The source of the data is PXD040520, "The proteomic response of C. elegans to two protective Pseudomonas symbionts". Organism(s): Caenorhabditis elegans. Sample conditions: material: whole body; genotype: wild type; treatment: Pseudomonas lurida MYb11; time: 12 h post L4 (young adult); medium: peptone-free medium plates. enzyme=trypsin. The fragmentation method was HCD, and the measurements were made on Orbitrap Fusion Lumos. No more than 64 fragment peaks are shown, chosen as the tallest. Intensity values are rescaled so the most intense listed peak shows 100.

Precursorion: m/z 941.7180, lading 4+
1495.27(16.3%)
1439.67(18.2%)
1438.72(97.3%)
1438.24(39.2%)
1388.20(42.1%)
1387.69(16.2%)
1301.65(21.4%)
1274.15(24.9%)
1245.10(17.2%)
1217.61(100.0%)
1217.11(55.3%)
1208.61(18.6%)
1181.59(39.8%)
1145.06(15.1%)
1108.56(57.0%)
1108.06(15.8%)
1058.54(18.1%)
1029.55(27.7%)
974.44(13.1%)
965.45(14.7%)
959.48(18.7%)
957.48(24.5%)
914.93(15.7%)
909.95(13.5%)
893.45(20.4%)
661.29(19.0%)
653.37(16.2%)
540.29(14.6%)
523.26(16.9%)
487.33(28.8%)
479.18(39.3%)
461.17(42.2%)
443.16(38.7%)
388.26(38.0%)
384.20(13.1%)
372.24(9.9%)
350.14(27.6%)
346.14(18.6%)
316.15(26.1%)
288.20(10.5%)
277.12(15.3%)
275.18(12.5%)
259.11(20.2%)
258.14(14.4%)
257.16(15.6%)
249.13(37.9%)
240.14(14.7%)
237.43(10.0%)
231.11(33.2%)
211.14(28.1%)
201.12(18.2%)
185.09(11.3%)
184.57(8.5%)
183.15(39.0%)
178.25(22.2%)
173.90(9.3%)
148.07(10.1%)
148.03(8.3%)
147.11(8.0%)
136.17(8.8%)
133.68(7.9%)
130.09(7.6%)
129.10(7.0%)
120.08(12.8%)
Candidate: EFSDISPITGGNIAFSTLEGRPSAHAFEESEVLQK [fairly confident]
Molecular formula: C166H255N43O57
Error: +1.4 ppm
Matched intensity: 50%
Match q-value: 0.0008
Source protein: Laminin-like protein lam-2 (lam-2, Q18823)
Precursor neutral mass: 3762.843 Da
Fragment annotation: Imm-F 120.08, y1-H2O 129.10, y1-NH3 130.09, y1 147.11, a2 249.13, y2-H2O 257.16, y2-NH3 258.14, b2-H2O 259.11, y2 275.18, b2 277.12, internal-SDI 316.15, b3-H2O 346.14, internal-FSD 350.14, y3 388.26, b4-H2O 461.17, b4 479.18, y4 487.33, b6-H2O 661.29, y17^2 957.48, y20^2 1108.06, y9 1108.56, y21^2 1181.59, y22-NH3^2 1208.61, y22^2 1217.11, y22^2+i 1217.61, y12 1387.69, y27^2 1438.24